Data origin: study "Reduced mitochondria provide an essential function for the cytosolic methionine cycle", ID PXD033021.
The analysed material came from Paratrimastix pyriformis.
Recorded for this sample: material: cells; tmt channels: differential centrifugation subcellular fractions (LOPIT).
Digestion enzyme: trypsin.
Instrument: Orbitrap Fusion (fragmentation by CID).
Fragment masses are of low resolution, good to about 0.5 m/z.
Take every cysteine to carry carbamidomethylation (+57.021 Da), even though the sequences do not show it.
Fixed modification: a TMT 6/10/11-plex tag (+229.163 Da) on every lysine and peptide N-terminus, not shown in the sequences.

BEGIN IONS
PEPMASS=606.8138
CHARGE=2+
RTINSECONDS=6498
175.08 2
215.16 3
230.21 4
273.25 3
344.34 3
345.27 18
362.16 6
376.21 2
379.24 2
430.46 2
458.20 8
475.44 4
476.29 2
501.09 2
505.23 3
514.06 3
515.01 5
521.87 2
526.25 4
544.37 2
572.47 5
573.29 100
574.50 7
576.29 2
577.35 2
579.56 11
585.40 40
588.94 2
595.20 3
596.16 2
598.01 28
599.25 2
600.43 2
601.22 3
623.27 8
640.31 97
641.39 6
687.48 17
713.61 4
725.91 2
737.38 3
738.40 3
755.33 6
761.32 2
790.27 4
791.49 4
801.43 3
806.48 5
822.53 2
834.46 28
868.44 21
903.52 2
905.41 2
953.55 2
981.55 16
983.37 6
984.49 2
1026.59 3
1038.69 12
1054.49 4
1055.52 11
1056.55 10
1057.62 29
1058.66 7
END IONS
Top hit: DLDNFFGR
Estimated confidence: 0.99
PTMs: only the fixed ones
Chemical formula: C52[13C]4H82N13[15N]O16
Mass error: -0.6 ppm
Backbone bonds with an ion: 7 of 7
From protein: Dynein heavy chain 8 (PAPYR_5947, A0ABQ8ULL9)
Residues: 513-520
Peak identities: 175.08 [y1], 379.24 [y3], 526.25 [y4], 640.31 [y5], 755.33 [y6], 868.44 [y7], 345.27 [b1], 458.20 [b2], 573.29 [b3], 687.48 [b4], 834.46 [b5], 981.55 [b6], 1038.69 [b7], 215.16 [y2-NH3], 362.16 [y3-NH3], 623.27 [y5-NH3], 737.38 [y6-H2O], 738.40 [y6-NH3], 806.48 [a5], 953.55 [a6], 598.01 [p-H2O(2+)], 641.39 [y5 iso1]